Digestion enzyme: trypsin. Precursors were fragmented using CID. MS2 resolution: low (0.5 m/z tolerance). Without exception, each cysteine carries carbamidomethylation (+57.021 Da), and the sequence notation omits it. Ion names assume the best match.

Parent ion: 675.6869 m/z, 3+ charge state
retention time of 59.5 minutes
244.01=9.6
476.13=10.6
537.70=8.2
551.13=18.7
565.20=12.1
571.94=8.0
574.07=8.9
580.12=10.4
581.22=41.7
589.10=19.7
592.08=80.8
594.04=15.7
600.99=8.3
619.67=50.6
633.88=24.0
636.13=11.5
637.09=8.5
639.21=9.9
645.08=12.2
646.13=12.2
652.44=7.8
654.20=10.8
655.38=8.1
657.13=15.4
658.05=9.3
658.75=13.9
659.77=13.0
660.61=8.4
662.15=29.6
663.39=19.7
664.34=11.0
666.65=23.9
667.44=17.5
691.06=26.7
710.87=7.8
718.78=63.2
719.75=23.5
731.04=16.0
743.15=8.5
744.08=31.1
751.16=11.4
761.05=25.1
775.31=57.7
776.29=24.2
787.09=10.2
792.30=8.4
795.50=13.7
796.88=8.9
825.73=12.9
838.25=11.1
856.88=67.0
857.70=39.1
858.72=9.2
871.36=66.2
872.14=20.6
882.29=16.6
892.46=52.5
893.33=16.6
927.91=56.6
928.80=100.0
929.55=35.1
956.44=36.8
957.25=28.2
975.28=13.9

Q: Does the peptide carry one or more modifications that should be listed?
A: Nope.

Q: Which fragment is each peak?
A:
| m/z | ion |
|---|---|
| 838.25 | y8 |
| 633.88 | y11^2+ |
| 718.78 | y13^2+ |
| 775.31 | y14^2+ |
| 856.88 | y15^2+ |
| 571.94 | y15^3+ |
| 892.46 | y16^2+ |
| 927.91 | y17^2+ |
| 956.44 | y18^2+ |
| 476.13 | b5 |
| 731.04 | b14^2+ |
| 565.20 | y5 or y10^2+ |

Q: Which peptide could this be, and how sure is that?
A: LGAAYLGLHQYSDAIAAYK
Confidence: 0.99
Close rivals: none

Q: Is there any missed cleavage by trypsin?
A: Zero missed sites.

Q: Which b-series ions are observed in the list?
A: b5 and b14.